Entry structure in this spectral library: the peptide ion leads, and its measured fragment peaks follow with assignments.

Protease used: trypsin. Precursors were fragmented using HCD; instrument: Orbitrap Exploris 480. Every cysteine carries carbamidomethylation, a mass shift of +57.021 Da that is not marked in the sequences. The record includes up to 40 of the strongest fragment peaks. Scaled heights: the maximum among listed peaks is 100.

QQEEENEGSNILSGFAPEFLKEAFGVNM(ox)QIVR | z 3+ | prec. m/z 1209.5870
> (146.092, 18.3)
> (175.119, 22.8) <y1>
> (239.113, 12.3) <b2-H2O>
> (240.097, 41.3) <b2-NH3>
> (257.124, 34.5) <b2>
> (259.092, 20.9) <internal-EE>
> (369.140, 27.7) <b3-NH3>
> (386.166, 13.2) <b3>
> (498.182, 24.1) <b4-NH3>
> (627.226, 15.0) <b5-NH3>
> (704.373, 17.3) <y12++>
> (776.409, 20.6) <y6>
> (870.310, 45.5) <b7-NH3>
> (915.499, 13.0) <y16-CH4SO++>
> (932.497, 36.0) <y8>
> (947.498, 100.0) <y16++>
> (983.015, 48.0) <y17++>
> (1079.566, 25.8) <y9>
> (1085.067, 46.0) <y19++>
> (1096.586, 12.4)
> (1097.074, 12.8)
> (1128.576, 74.8) <y20++>
> (1150.603, 21.4) <y10>
> (1182.245, 18.2)
> (1185.119, 70.6) <y21++>
> (1197.905, 22.5)
> (1203.581, 90.7) <precursor-H2O+++>
> (1224.468, 13.9)
> (1241.508, 30.8)
> (1242.161, 21.3)
> (1279.644, 24.9) <y11>
> (1298.687, 19.6) <y23++>
> (1342.204, 14.8) <y24++>
> (1370.712, 64.0) <y25++>
> (1407.745, 12.9) <y12>
> (1435.232, 22.6) <y26++>
> (1492.251, 28.8) <y27++>
> (1556.771, 14.1) <y28++>
> (1621.284, 12.4) <y29++>
> (1685.803, 19.5) <y30++>
Estimated confidence: confident